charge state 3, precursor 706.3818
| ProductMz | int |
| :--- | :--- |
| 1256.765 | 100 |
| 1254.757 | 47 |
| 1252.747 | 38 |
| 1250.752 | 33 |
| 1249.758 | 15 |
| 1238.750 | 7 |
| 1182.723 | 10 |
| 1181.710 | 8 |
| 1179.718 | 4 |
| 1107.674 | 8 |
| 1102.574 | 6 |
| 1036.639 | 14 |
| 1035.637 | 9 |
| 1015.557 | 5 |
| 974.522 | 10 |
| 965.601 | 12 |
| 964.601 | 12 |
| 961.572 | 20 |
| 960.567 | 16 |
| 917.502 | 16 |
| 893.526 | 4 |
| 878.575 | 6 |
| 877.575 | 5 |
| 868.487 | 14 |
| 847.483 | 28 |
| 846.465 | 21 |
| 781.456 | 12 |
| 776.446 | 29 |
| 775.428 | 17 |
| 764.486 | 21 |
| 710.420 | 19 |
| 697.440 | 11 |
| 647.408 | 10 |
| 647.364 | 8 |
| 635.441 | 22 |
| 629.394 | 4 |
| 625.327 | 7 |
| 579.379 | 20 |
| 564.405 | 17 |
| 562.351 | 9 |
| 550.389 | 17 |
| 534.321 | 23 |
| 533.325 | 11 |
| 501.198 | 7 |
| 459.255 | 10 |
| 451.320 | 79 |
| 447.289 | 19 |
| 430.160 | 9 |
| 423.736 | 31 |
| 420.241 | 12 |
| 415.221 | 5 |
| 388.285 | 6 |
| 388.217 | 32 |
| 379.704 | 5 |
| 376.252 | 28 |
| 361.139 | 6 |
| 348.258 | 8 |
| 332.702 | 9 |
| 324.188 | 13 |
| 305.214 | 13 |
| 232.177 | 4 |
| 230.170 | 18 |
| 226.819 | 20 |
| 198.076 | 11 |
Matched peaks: y1 451.32 | y2 579.38 | y3 710.42 | y4 781.46 | y5 868.49 | y6 1015.56 | b1 420.24 | b2 533.33 | b3 647.36 | b4 775.43 | b5 846.47 | b6 917.50 | b7 974.52 | b8 1102.57 | y2-NH3 562.35 | intact tag 305.21
Hits: {"[+304.2071]-DINQAAGQFSAMQK[+304.2071]": "confident, 99%"}
Backbone bonds with an ion: 13 of 13
Neutral mass: 2116.124 Da
Order not fixed by the main ion series: none
Likely also present: [+304.2071]-AASIEALK[+304.2071], charge 2, m/z 705.94; its peaks: b2 447.29 | b3 534.32 | y2 564.41 | y3 635.44 | b4 647.41 | y4 764.49 | b5 776.45 | b6 847.48 | b7 960.57 | y6 964.60 | y7 1035.64

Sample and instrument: Protein cleavage by trypsin. The measurements were made on Orbitrap Fusion Lumos.